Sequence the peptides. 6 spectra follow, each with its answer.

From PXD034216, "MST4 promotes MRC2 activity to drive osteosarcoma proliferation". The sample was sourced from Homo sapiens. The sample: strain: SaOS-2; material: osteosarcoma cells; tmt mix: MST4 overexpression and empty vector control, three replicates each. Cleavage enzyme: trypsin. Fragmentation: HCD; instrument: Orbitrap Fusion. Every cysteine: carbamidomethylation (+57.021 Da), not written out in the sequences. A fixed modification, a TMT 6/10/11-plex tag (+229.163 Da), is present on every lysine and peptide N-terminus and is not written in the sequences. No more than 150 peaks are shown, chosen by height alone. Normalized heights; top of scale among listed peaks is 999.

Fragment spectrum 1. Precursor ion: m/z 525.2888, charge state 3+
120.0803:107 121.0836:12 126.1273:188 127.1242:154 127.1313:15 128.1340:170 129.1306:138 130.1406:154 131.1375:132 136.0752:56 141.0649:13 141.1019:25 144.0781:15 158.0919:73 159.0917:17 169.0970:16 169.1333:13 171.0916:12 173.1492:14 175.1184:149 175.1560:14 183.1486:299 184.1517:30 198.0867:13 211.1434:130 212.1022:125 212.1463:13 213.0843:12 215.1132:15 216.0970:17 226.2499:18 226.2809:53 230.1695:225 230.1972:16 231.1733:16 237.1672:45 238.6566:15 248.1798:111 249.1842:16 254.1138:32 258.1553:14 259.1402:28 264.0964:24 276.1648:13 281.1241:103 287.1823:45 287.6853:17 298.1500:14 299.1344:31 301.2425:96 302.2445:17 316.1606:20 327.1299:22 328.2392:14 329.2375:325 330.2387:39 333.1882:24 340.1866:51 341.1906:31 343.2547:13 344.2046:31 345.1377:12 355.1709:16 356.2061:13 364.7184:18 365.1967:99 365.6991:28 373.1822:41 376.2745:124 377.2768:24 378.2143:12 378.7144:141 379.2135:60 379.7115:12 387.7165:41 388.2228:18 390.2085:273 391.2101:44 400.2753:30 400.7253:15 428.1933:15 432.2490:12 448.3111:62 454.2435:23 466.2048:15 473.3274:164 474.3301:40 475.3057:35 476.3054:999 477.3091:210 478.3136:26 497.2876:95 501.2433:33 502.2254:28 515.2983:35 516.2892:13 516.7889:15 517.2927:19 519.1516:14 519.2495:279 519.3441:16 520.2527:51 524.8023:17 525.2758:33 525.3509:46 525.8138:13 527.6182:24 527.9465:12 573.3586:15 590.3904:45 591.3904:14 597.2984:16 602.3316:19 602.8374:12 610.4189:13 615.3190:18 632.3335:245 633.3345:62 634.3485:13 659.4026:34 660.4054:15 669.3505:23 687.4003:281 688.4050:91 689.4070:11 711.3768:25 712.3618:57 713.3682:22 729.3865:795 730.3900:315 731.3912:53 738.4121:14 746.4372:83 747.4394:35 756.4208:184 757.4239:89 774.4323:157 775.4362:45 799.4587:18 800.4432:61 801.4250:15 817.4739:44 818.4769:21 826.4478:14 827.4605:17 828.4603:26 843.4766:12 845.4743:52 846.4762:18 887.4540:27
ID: VFPNSAPLEGGTR
Estimated confidence: 99%
Close rivals: none close
Theoretical neutral mass: 1572.8463 Da
Matched peaks:
y1	175.1184
y2	276.1648
y3	333.1882
y4	390.2085
y5	519.2495
y6	632.3335
y7	729.3865
y7^2	365.1967
y9	887.4540
b1	329.2375
b2	476.3054
b3	573.3586
b4	687.4003
b5	774.4323
b6	845.4743
y1-NH3	158.0919
y2-H2O	258.1553
y2-NH3	259.1402
y3-NH3	316.1606
y4-NH3	373.1822
y5-H2O	501.2433
y5-NH3	502.2254
y7-H2O	711.3768
y7-NH3	712.3618
b5-H2O	756.4208
b6-H2O	827.4605
a1	301.2425
a2	448.3111
a4	659.4026
a5	746.4372
a6	817.4739
internal AP-CO	141.1019
internal AP	169.0970
internal PL-CO	183.1486
internal GGT-H2O	198.0867
internal PL	211.1434
internal PN	212.1022
internal GGT	216.0970
internal PNS-H2O	281.1241
internal PNS	299.1344
internal PLE	340.1866
internal EGGT	345.1377
F immonium	120.0803
whole tag	230.1695
tag reporter	126.1273
tag reporter	127.1242
tag reporter	127.1313
tag reporter	128.1340
tag reporter	129.1306
tag reporter	130.1406
tag reporter	131.1375
F immonium M+1	121.0836
internal PL-CO M+1	184.1517
internal PL M+1	212.1463
whole tag M+1	231.1733
a1 M+1	302.2445
b1 M+1	330.2387
y7^2 M+1	365.6991
y4 M+1	391.2101
b2 M+1	477.3091
b2 M+2	478.3136
y5 M+1	520.2527
y6 M+1	633.3345
a4 M+1	660.4054
b4 M+1	688.4050
b4 M+2	689.4070
y7-NH3 M+1	713.3682
y7 M+1	730.3900
y7 M+2	731.3912
a5 M+1	747.4394
b5-H2O M+1	757.4239
b5 M+1	775.4362
a6 M+1	818.4769
b6 M+1	846.4762

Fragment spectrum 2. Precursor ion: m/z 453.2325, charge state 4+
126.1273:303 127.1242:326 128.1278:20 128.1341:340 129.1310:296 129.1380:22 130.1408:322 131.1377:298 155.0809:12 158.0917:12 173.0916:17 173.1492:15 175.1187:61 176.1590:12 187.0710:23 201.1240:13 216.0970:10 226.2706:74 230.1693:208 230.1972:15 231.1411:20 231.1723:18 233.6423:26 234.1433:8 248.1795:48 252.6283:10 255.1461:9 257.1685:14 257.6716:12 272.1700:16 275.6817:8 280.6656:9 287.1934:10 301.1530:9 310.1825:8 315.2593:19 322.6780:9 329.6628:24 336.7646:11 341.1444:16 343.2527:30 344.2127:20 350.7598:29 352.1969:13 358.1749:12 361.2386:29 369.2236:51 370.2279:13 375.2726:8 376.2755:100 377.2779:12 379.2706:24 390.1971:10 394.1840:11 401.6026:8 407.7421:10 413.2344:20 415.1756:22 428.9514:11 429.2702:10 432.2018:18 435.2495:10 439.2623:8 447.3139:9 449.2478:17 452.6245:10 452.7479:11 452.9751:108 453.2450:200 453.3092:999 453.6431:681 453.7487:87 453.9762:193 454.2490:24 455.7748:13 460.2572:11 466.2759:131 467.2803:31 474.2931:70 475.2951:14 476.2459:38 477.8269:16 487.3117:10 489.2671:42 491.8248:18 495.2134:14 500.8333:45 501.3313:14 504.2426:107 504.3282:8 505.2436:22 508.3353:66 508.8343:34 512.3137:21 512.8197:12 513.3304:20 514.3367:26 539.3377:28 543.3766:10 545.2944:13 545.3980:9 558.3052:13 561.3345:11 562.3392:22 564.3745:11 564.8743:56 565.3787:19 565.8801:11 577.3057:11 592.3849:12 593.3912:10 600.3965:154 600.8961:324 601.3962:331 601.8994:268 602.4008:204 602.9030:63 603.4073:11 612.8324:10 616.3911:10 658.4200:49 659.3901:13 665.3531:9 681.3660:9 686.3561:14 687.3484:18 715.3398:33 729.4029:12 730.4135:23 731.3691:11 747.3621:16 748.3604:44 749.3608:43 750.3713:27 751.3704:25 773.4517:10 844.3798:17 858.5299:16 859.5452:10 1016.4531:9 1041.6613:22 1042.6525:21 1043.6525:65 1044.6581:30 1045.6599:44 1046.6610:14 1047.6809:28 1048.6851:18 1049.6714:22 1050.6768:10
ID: GGCPGGEATLSQPPPR
Estimated confidence: 99%
Close rivals: none close
Theoretical neutral mass: 1808.9042 Da
Matched peaks:
y1	175.1187
y2	272.1700
y3	369.2236
y4	466.2759
y4^2	233.6423
y6	681.3660
b1	287.1934
b2	344.2127
b3	504.2426
b6	715.3398
b7	844.3798
y1-NH3	158.0917
y2-NH3	255.1461
y3-NH3	352.1969
y4-NH3	449.2478
y5-NH3	577.3057
a3	476.2459
whole tag	230.1693
tag reporter	126.1273
tag reporter	127.1242
tag reporter	128.1278
tag reporter	128.1341
tag reporter	129.1310
tag reporter	129.1380
tag reporter	130.1408
tag reporter	131.1377
whole tag M+1	231.1723
y4^2 M+1	234.1433
y3 M+1	370.2279
y4 M+1	467.2803
b3 M+1	505.2436

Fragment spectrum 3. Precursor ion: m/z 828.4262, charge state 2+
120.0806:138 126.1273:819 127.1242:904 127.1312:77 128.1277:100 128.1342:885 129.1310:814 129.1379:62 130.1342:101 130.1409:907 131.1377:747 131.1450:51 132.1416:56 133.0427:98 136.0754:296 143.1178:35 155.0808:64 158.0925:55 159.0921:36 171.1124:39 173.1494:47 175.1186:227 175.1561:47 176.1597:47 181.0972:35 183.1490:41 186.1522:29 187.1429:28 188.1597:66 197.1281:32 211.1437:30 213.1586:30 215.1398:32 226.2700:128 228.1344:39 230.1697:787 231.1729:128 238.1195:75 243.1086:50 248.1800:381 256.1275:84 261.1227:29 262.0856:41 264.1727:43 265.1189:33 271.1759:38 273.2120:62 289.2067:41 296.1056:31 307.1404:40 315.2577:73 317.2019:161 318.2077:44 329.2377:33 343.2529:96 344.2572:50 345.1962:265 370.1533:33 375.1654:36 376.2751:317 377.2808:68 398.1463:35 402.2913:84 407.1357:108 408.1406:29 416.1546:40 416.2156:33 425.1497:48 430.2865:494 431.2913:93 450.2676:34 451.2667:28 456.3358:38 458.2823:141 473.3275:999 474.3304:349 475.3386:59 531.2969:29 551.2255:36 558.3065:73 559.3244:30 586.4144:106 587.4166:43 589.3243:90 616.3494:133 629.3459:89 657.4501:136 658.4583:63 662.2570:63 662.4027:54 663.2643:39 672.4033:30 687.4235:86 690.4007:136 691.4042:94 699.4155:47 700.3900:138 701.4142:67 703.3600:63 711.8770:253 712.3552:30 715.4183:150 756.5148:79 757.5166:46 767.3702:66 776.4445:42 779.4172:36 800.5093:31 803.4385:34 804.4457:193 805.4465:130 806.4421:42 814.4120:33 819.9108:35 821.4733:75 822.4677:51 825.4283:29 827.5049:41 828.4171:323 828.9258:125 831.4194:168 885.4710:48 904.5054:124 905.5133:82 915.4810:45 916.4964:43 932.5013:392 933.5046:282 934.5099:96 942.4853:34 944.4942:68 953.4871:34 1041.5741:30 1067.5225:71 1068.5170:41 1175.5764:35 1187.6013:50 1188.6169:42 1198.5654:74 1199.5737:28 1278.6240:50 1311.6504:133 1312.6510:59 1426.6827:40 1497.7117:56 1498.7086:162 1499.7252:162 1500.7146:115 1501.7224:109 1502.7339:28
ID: DLMNQLCTYIR
Estimated confidence: 99%
Close rivals: none close
Theoretical neutral mass: 1654.8374 Da
Matched peaks:
y1	175.1186
y5	712.3552
y6	825.4283
y7	953.4871
y8	1067.5225
y9	1198.5654
y10	1311.6504
b1	345.1962
b2	458.2823
b3	589.3243
b4	703.3600
b5	831.4194
b6	944.4942
y1-NH3	158.0925
y2-NH3	271.1759
a1	317.2019
a2	430.2865
precursor-NH3^2	819.9108
internal LCT	375.1654
internal CTY-H2O	407.1357
internal CTY	425.1497
C(cam) immonium	133.0427
Y immonium	136.0754
whole tag	230.1697
tag reporter	126.1273
tag reporter	127.1242
tag reporter	127.1312
tag reporter	128.1277
tag reporter	128.1342
tag reporter	129.1310
tag reporter	129.1379
tag reporter	130.1342
tag reporter	130.1409
tag reporter	131.1377
tag reporter	131.1450
tag reporter M+1	132.1416
whole tag M+1	231.1729
a1 M+1	318.2077
internal CTY-H2O M+1	408.1406
a2 M+1	431.2913
y8 M+1	1068.5170
y9 M+1	1199.5737
y10 M+1	1312.6510

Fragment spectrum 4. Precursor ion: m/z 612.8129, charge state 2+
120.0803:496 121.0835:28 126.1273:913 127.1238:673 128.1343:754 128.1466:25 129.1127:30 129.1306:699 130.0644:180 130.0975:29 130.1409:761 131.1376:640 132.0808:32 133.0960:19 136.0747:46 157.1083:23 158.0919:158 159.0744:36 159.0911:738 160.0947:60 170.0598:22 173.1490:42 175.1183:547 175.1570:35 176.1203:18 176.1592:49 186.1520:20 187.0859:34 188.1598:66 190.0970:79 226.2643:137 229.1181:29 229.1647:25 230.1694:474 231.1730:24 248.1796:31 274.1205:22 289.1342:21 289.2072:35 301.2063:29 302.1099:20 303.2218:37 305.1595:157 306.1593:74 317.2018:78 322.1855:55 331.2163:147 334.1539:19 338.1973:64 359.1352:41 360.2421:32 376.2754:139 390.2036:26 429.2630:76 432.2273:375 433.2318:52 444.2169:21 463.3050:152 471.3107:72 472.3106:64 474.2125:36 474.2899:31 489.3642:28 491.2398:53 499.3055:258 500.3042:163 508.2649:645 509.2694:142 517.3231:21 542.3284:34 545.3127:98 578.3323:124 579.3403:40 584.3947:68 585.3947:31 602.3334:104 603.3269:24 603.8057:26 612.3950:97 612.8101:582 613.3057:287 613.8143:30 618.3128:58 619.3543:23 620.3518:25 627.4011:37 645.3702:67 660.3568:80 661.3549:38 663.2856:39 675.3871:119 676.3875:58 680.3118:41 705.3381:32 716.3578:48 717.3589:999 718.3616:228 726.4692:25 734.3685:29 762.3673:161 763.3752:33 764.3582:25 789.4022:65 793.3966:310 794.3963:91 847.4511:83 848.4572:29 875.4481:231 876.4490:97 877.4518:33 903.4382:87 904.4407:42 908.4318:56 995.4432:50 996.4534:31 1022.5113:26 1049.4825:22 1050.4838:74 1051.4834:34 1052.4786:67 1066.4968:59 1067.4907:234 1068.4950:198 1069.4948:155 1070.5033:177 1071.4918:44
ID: SDIGDWFR
Estimated confidence: 99%
Close rivals: none close
Theoretical neutral mass: 1223.6138 Da
Matched peaks:
y1	175.1183
y2	322.1855
y3	508.2649
y5	680.3118
y6	793.3966
y7	908.4318
b1	317.2018
b2	432.2273
b3	545.3127
b4	602.3334
b5	717.3589
b6	903.4382
y1-H2O	157.1083
y1-NH3	158.0919
y2-NH3	305.1595
y3-NH3	491.2398
y5-NH3	663.2856
a1	289.2072
a6	875.4481
precursor-H2O^2	603.8057
precursor^2	612.8101
internal DI	229.1181
internal DW	302.1099
internal WF-CO	306.1593
internal WF	334.1539
internal GDW	359.1352
F immonium	120.0803
R immonium	129.1127
W immonium	159.0911
whole tag	230.1694
tag reporter	126.1273
tag reporter	127.1238
tag reporter	128.1343
tag reporter	129.1306
tag reporter	130.1409
tag reporter	131.1376
F immonium M+1	121.0835
W immonium M+1	160.0947
y1 M+1	176.1203
whole tag M+1	231.1730
b2 M+1	433.2318
y3 M+1	509.2694
b5 M+1	718.3616
y6 M+1	794.3963
a6 M+1	876.4490
a6 M+2	877.4518
b6 M+1	904.4407

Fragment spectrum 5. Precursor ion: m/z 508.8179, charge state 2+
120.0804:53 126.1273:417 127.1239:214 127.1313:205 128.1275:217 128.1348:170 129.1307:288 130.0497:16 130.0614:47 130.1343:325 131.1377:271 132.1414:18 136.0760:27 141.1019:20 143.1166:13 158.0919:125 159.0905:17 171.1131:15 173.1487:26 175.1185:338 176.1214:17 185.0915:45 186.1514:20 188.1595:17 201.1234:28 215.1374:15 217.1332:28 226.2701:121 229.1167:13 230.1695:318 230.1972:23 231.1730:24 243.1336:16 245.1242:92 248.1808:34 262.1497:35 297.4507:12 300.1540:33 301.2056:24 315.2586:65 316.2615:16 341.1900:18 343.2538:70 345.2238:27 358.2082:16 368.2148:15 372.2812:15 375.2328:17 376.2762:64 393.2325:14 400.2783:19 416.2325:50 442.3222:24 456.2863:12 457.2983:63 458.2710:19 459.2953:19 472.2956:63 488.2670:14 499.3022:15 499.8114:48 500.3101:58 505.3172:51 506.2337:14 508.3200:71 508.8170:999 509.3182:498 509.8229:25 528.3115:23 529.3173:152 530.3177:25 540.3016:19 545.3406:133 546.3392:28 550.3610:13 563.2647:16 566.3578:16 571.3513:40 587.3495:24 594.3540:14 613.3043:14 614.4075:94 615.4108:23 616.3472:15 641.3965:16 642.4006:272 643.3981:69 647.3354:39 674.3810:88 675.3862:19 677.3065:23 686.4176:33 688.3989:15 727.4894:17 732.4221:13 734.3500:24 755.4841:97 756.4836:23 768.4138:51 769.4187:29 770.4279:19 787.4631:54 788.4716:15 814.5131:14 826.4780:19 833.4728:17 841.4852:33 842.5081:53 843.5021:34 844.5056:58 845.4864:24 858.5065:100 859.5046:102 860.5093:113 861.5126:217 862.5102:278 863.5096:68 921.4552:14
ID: LEGLLSR
Estimated confidence: 98%
Close rivals: none close
Theoretical neutral mass: 1015.6229 Da
Matched peaks:
y1	175.1185
y2	262.1497
y3	375.2328
y5	545.3406
y6	674.3810
b1	343.2538
b2	472.2956
b3	529.3173
b4	642.4006
b5	755.4841
b6	842.5081
y1-NH3	158.0919
y2-NH3	245.1242
y3-NH3	358.2082
y5-NH3	528.3115
a1	315.2586
a4	614.4075
a5	727.4894
precursor-H2O^2	499.8114
precursor^2	508.8170
internal EGL	300.1540
whole tag	230.1695
tag reporter	126.1273
tag reporter	127.1239
tag reporter	127.1313
tag reporter	128.1275
tag reporter	128.1348
tag reporter	129.1307
tag reporter	130.1343
tag reporter	131.1377
tag reporter M+1	132.1414
y1 M+1	176.1214
whole tag M+1	231.1730
a1 M+1	316.2615
precursor-H2O^2 M+1	500.3101
precursor^2 M+1	509.3182
precursor^2 M+2	509.8229
b3 M+1	530.3177
y5 M+1	546.3392
a4 M+1	615.4108
b4 M+1	643.3981
y6 M+1	675.3862
b5 M+1	756.4836

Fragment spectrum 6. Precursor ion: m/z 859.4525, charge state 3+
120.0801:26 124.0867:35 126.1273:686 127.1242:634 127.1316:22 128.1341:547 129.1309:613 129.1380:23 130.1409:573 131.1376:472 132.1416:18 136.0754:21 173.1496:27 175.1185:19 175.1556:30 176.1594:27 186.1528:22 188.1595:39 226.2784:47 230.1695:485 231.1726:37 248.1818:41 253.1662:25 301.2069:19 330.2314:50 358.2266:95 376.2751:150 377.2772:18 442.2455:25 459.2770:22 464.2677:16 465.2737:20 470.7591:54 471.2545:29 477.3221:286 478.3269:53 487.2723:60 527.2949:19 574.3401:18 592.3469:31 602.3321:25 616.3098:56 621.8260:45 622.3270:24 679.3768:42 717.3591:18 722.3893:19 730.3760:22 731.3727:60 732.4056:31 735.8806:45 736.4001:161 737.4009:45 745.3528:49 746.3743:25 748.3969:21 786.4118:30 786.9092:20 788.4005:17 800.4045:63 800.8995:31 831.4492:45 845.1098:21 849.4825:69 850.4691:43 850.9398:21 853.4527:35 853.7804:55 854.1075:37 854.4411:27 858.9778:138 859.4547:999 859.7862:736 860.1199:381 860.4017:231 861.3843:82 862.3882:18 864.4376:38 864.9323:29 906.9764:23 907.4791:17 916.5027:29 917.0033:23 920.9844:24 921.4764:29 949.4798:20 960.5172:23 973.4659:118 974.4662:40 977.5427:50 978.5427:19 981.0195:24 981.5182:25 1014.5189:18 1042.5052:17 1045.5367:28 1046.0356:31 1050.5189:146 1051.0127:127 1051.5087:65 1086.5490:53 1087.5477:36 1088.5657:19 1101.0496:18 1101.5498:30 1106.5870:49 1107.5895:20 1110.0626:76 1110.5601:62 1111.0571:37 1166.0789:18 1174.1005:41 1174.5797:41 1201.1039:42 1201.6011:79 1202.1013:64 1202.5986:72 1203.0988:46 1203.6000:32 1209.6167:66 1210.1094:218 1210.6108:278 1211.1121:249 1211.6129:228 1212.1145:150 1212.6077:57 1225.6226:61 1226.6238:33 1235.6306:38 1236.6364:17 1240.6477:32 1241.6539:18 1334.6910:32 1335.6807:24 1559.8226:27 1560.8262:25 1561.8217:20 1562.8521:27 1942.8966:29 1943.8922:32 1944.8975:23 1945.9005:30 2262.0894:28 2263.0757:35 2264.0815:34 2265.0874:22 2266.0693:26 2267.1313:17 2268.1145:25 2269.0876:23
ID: QEEEDLLRVEEQLGSDTK
Estimated confidence: 99%
Close rivals: none close
Theoretical neutral mass: 2575.3383 Da
Matched peaks:
y1	376.2751
y2	477.3221
y3	592.3469
y4	679.3768
y5	736.4001
y6	849.4825
y7	977.5427
y8	1106.5870
y9	1235.6306
y10	1334.6910
y14^2	916.5027
y15^2	981.0195
y16^2	1045.5367
y17^2	1110.0626
b1	358.2266
b2	487.2723
b3	616.3098
b4	745.3528
b6	973.4659
b7	1086.5490
b8^2	621.8260
b10^2	735.8806
b11^2	800.4045
b12^2	864.4376
b13^2	920.9844
b14^2	949.4798
b16^2	1050.5189
b17^2	1101.0496
y3-H2O	574.3401
y7-NH3	960.5172
y8-H2O	1088.5657
y13-NH3^2	850.4691
y17-NH3^2	1101.5498
b8-NH3	1225.6226
a1	330.2314
a2	459.2770
a4	717.3591
precursor-H2O^3	853.4527
precursor^3	859.4547
whole tag	230.1695
tag reporter	126.1273
tag reporter	127.1242
tag reporter	127.1316
tag reporter	128.1341
tag reporter	129.1309
tag reporter	129.1380
tag reporter	130.1409
tag reporter	131.1376
tag reporter M+1	132.1416
whole tag M+1	231.1726
y1 M+1	377.2772
y2 M+1	478.3269
b8^2 M+1	622.3270
y5 M+1	737.4009
b11^2 M+1	800.8995
precursor-H2O^3 M+1	853.7804
precursor-H2O^3 M+2	854.1075
precursor-H2O^3 M+3	854.4411
precursor^3 M+1	859.7862
precursor^3 M+2	860.1199
b12^2 M+1	864.9323
y14^2 M+1	917.0033
b6 M+1	974.4662
y7 M+1	978.5427
y15^2 M+1	981.5182
y16^2 M+1	1046.0356
b16^2 M+1	1051.0127
b16^2 M+2	1051.5087
b7 M+1	1087.5477
y8 M+1	1107.5895
y17^2 M+1	1110.5601
y17^2 M+2	1111.0571
b8-NH3 M+1	1226.6238
y9 M+1	1236.6364